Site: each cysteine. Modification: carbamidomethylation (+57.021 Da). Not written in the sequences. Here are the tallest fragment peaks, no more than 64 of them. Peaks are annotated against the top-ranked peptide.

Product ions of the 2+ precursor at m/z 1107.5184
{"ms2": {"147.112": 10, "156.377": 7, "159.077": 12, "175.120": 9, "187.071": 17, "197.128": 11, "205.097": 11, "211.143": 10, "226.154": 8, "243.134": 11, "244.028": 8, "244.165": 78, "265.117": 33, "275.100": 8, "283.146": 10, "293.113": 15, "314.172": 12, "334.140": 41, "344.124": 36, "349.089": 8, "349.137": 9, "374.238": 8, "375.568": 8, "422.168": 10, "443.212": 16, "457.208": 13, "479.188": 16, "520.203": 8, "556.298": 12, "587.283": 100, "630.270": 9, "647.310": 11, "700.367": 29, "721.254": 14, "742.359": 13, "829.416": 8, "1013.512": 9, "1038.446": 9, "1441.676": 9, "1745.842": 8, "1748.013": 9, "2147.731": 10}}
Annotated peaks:
mz,ion
587.283,y5
244.165,y2
334.140,FGE internal
344.124,PMD internal
265.117,a2
700.367,y6
187.071,GE internal
443.212,EIEA internal
479.188,b4-H2O
293.113,b2
457.208,LPMD internal
314.172,IEA internal
159.077,GE-CO internal
243.134,EI internal
205.097,FG internal
147.112,y1
422.168,b3-H2O
211.143,LP internal
829.416,y7
275.100,b2-H2O
226.154,y2-H2O
Plausible peptides:
#1 EYFGEFGEIEAIELPMDPK	0.90
Chemical formula: C102H148N20O33S
Precursor mass error: -0.7 ppm
Intensity explained: 71%
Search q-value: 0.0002
Order taken from the database: E1-Y2, F3-I12, P15-D17

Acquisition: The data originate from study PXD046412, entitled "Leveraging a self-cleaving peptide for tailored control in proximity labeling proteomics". The sample was obtained from Homo sapiens. Experimental condition: material: cells; extract: streptavidin pull-down of biotinylated proteins. Proteolytic enzyme: trypsin. Which instrument? Q Exactive HF. Fragments with a clear isotope pattern were recalculated as singly charged ions.